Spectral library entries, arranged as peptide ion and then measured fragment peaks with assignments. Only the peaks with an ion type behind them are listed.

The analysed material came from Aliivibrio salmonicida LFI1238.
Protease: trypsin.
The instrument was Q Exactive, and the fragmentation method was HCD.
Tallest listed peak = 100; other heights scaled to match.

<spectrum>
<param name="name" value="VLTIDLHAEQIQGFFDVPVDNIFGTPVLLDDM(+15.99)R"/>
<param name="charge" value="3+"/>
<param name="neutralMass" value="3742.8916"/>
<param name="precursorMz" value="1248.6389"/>
<mz>258.156 263.103 312.155 322.154 373.183 381.177 410.171 426.198 437.182 467.192 539.283 552.209 601.292 665.292 709.886 714.378 778.375 792.461 863.497 910.500 974.497 992.543 1068.567 1075.540 1120.598 1132.566 1215.638 1233.683 1279.635 1361.740 1418.772 1565.827 1753.913 1817.908 1827.926 1926.992 1927.997</mz>
<intensity>74.6 16.9 66.4 54.2 22.9 15.9 14.9 89.6 29.1 14.4 78.1 31.7 22.3 21.2 16.2 22.1 32.0 21.0 26.4 100.0 97.8 28.4 56.2 15.5 53.8 51.6 77.7 57.1 80.2 42.3 18.0 17.8 47.2 44.4 43.0 39.8 62.5</intensity>
<ion>"y2-CH4SO" "int(FD)" "int(DVP)" "y2" "y3-CH4SO" "y6-NH3^2" "int(FFD)" "int(PVDN)" "y3" "int(GFFD)" "int(PVDNI)" "y4" "y5-CH4SO" "y5" "b13^2" "y6-CH4SO" "y6" "b7" "b8" "y8-CH4SO" "y8" "b9" "y10-CH4SO" "y9" "b10" "y10" "y11-CH4SO" "b11" "y11" "b12" "b13" "b14" "y16-CH4SO" "y16" "b16" "b17" "b17 iso1"</ion>
</spectrum>
Match confidence: confident

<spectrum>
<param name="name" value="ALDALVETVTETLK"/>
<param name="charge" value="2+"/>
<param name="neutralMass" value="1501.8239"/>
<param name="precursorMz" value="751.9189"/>
<mz>129.102 147.113 157.133 185.128 187.071 201.123 229.118 231.097 260.197 300.155 312.155 330.165 343.197 361.244 371.192 399.223 413.239 456.281 484.276 490.286 591.335 690.402 791.449 902.482 920.492 1019.560 1132.645 1318.709</mz>
<intensity>4.9 8.7 59.8 45.8 11.1 5.2 11.9 4.5 5.5 100.0 5.8 4.7 12.0 14.7 53.5 7.2 4.5 10.9 11.9 7.7 14.8 7.7 16.6 6.5 36.2 37.8 9.9 5.3</intensity>
<ion>"y1-H2O" "y1" "a2" "b2" "int(DA)" "int(TV)" "int(LD)" "int(ET)" "y2" "b3" "int(VET-H2O)" "int(VET)" "a4" "y3" "b4" "int(DALV)" "int(LDAL)" "a5" "b5" "y4" "y5" "y6" "y7" "y8-H2O" "y8" "y9" "y10" "y12"</ion>
</spectrum>
Match confidence: confident

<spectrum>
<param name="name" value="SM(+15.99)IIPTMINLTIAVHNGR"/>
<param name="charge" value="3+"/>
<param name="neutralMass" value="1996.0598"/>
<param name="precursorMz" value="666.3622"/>
<mz>171.113 175.119 181.097 199.108 228.134 232.140 235.075 284.160 320.164 330.148 346.183 348.159 433.248 443.232 461.243 483.242 557.276 582.311 653.348 670.361 766.431 768.919 867.479 980.563 1094.607 1207.691 1338.732</mz>
<intensity>5.5 4.9 12.3 10.4 5.4 4.8 100.0 5.9 4.9 19.0 7.8 59.7 8.1 8.2 5.5 16.1 5.5 10.9 25.4 5.6 18.1 14.3 33.8 12.9 30.3 10.7 4.9</intensity>
<ion>"int(AV)" "y1" "int(PT-H2O)" "int(PT)" "int(IN)" "y2" "b2" "b3-CH4SO" "a3" "b3-H2O" "y3" "b3" "a4" "b4-H2O" "b4" "y4" "int(PTMIN)" "y5" "y6" "int(PTMINL)" "y7" "y14^2" "y8" "y9" "y10" "y11" "y12"</ion>
</spectrum>
Match confidence: confident

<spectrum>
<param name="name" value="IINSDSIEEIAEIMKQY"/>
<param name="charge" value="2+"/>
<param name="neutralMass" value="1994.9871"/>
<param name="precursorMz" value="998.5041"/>
<mz>199.181 200.139 201.087 201.123 202.082 215.139 227.175 228.134 243.134 260.143 292.129 293.113 310.140 314.171 317.109 341.218 372.176 388.201 404.141 438.235 569.275 612.297 630.313 682.360 882.439 1253.609</mz>
<intensity>100.0 15.9 11.9 10.3 27.4 8.6 50.2 20.9 11.1 32.4 46.2 36.0 25.8 23.7 13.6 20.0 10.3 13.3 9.4 40.5 23.2 8.1 9.5 11.4 13.9 10.8</intensity>
<ion>"a2" "int(IN-CO)" "int(AE)" "int(SI)" "int(NS)" "int(IE-CO)" "b2" "int(IN)" "int(IE)" "int(MK)" "y2-H2O" "y2-NH3" "y2" "int(EIA)" "int(NSD)" "b3" "int(IEE)" "int(MKQ)" "int(NSDS)" "y3" "y4" "b6-H2O" "b6" "y5" "y7" "y10"</ion>
</spectrum>
Match confidence: confident